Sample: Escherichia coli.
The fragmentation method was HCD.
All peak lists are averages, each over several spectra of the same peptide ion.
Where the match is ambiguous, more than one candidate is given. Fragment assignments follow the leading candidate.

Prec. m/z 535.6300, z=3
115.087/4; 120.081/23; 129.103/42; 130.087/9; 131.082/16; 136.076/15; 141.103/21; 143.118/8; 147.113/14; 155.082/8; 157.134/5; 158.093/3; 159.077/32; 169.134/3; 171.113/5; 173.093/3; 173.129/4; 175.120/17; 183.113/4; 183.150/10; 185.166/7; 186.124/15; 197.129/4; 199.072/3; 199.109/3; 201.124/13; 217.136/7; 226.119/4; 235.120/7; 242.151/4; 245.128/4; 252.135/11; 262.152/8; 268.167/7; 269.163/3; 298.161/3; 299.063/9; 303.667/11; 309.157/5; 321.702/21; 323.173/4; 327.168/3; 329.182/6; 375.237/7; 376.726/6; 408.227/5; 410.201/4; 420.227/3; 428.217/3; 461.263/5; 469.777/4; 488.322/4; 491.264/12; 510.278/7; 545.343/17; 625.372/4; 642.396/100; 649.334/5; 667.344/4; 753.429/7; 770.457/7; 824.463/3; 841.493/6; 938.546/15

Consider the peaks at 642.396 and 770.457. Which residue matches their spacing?
The observed gap, 128.061, agrees with the residue mass of glutamine (Q), 128.059.

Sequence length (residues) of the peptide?
Number of residues: 17.

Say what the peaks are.
131.082: a2
143.118: int GL-CO
155.082: int PG
158.093: y1-NH3
159.077: b2
171.113: int GL
173.093: int AT
173.129: int LS-CO
175.120: y1
183.113: int LS-H2O
199.109: int TP
201.124: int LS
226.119: int QP
245.128: y2-NH3
262.152: y2
268.167: int PGL
309.157: b4-H2O
321.702: y6++
327.168: b4
375.237: y3
376.726: y7-H2O++
408.227: int PAAPA
410.201: b5-H2O
428.217: b5
461.263: y9-NH3++
469.777: y9++
488.322: y4
545.343: y5
625.372: y6-NH3
642.396: y6
649.334: b8-H2O
667.344: b8
753.429: y7-NH3
770.457: y7
824.463: y8-NH3
841.493: y8
938.546: y9

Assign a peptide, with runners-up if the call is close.
SAPATPAAPAQPGLLSR
Conf.: 0.99